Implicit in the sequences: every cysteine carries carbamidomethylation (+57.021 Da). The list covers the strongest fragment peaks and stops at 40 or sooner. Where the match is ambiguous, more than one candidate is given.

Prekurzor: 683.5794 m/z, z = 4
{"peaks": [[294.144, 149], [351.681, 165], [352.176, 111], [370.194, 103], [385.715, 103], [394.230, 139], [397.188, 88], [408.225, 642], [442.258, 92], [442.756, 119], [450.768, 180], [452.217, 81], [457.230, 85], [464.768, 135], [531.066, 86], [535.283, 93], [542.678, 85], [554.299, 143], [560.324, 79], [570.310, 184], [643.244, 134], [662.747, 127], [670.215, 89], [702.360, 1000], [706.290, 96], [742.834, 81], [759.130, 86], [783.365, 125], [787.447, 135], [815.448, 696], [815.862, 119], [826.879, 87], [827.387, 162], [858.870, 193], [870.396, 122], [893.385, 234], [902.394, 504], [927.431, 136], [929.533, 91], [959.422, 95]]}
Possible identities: {"HLHSLNLLSSEGGSHEHDINFLM[+15.9949]K": 0.90}
Mods: oxidation on M23
Formula: C118H183N35O38S
Calculated mass: 2730.3184 Da
Error: -10.9 ppm
Matched intensity: 67%
Backbone bonds with an ion: 6 of 23
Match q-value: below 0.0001
Order not shown by the fragments: H1-N6, S10-N20, F21-L22, M23-K24
Assignments: 294.14 (y2), 351.68 (b6++), 370.19 (b3-H2O), 408.23 (b7++), 452.22 (int HSLN), 457.23 (b4-H2O), 464.77 (b8++), 554.30 (y4), 570.31 (b5-H2O), 702.36 (b6), 787.45 (a7), 815.45 (b7), 826.88 (y15-CH4SO++), 827.39 (y15-CH4SO++ isotope), 858.87 (y15++), 870.40 (y16-CH4SO++), 893.39 (y16-H2O++), 902.39 (y16++)

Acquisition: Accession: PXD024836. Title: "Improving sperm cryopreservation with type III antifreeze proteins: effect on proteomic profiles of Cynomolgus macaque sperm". Cleavage enzyme: trypsin. Instrument | timsTOF Pro.